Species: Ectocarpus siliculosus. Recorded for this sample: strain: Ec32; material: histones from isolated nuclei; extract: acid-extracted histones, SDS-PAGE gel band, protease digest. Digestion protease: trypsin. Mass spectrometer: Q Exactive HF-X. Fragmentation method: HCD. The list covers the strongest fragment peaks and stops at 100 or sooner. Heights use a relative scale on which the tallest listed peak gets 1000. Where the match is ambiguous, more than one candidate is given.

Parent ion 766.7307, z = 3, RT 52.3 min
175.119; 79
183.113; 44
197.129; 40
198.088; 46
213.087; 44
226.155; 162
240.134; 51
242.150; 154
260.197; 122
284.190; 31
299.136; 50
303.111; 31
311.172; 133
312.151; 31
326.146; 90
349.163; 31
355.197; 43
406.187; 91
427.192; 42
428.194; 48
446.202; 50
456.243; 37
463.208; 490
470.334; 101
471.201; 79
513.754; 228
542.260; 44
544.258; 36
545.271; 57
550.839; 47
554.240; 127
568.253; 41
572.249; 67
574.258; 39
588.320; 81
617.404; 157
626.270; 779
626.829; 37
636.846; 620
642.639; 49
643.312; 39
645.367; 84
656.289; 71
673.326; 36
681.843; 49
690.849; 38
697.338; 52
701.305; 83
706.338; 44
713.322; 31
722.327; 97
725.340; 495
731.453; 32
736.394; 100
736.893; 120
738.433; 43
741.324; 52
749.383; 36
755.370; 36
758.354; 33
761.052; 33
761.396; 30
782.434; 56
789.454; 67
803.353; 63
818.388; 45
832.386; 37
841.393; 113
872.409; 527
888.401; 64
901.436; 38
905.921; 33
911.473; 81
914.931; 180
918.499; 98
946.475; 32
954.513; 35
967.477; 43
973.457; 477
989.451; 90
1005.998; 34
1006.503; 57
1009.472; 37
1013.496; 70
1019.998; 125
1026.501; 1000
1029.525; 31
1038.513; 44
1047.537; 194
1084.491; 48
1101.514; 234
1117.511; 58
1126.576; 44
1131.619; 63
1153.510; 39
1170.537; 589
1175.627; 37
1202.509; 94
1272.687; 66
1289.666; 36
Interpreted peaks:
260.197,y2
470.334,y4
617.404,y5
789.454,y7
918.499,y8
1047.537,y9
1175.627,y10
588.320,y10²⁺
1272.687,y11
636.846,y11²⁺
645.367,b5
782.434,b6
911.473,b7
456.243,b7²⁺
1026.501,b8
513.754,b8²⁺
690.849,b11²⁺
755.370,b12²⁺
841.393,b14²⁺
914.931,b15²⁺
1019.998,b17²⁺
1029.525,y9-H2O
1009.472,b8-NH3
681.843,b11-H2O²⁺
832.386,b14-H2O²⁺
905.921,b15-H2O²⁺
761.052,prec-NH3³⁺
355.197,internal PKE
656.289,internal PKEEGD
Suggested sequence: FLRVEHEDPKEEGDFPLIK
How sure: 99%
Mods: none | Molecular formula: C105H160N26O32 | Bonds covered: 11 of 18 | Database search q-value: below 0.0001 | From protein: Mercuric reductase A (Esi_0098_0083, D7G9I3) | Organism: Ectocarpus siliculosus | Neutral mass: 2297.170 Da | Order taken from the database: F1-E5, G13-D14, P16-L17, I18-K19